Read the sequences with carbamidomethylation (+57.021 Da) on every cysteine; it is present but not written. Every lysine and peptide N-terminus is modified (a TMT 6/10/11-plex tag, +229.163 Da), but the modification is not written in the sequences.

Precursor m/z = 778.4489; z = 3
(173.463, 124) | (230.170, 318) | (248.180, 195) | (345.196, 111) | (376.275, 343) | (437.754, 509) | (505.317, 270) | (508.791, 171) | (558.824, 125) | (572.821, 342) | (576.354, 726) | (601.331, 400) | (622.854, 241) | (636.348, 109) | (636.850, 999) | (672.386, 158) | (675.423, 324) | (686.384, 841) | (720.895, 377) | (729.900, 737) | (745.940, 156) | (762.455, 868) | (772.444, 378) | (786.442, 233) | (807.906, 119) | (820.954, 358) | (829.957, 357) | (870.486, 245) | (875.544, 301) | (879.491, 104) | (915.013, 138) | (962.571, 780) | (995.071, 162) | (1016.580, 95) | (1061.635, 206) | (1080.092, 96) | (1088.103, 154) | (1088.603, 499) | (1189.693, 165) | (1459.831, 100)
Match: DGKDAAQGAVSLSVAEK (almost certain)
Elemental formula: C92[13C]12H176N23[15N]3O33 | Bond coverage: 13 of 16 | From protein: Prohibitin-like protein (CTHT_0041710, G0SAB8) | Organism: Chaetomium thermophilum | Order not fixed by the main ion series: G2-D4
Identified fragments:
(173.463, 124) = none | (230.170, 318) = whole tag | (248.180, 195) = none | (345.196, 111) = b1 | (376.275, 343) = y1 | (437.754, 509) = b4²⁺ | (505.317, 270) = y2 | (508.791, 171) = b6²⁺ | (558.824, 125) = none | (572.821, 342) = b7²⁺ | (576.354, 726) = y3 | (601.331, 400) = b8²⁺ | (622.854, 241) = none | (636.348, 109) = none | (636.850, 999) = b9²⁺ | (672.386, 158) = none | (675.423, 324) = y4 | (686.384, 841) = b10²⁺ | (720.895, 377) = b11-H2O²⁺ | (729.900, 737) = b11²⁺ | (745.940, 156) = none | (762.455, 868) = y5 | (772.444, 378) = p-H2O³⁺ | (786.442, 233) = b12²⁺ | (807.906, 119) = none | (820.954, 358) = b13-H2O²⁺ | (829.957, 357) = b13²⁺ | (870.486, 245) = b14-H2O²⁺ | (875.544, 301) = y6 | (879.491, 104) = b14²⁺ | (915.013, 138) = b15²⁺ | (962.571, 780) = y7 | (995.071, 162) = y16²⁺ | (1016.580, 95) = b6 | (1061.635, 206) = y8 | (1080.092, 96) = none | (1088.103, 154) = none | (1088.603, 499) = none | (1189.693, 165) = y10 | (1459.831, 100) = y13

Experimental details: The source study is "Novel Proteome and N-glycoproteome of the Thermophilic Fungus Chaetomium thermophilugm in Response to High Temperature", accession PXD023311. The sample was sourced from Thermochaetoides thermophila. Recorded for this sample: strain: CGMCC 3.17990; material: mycelium; medium: CCM medium; time: 3 days growth; temperature: 30, 50 and 55 °C mixed in one TMT set; fraction: 18. Proteins were subjected to digestion with trypsin. Mass spectrometer: Q Exactive Plus. Fragmentation method: HCD.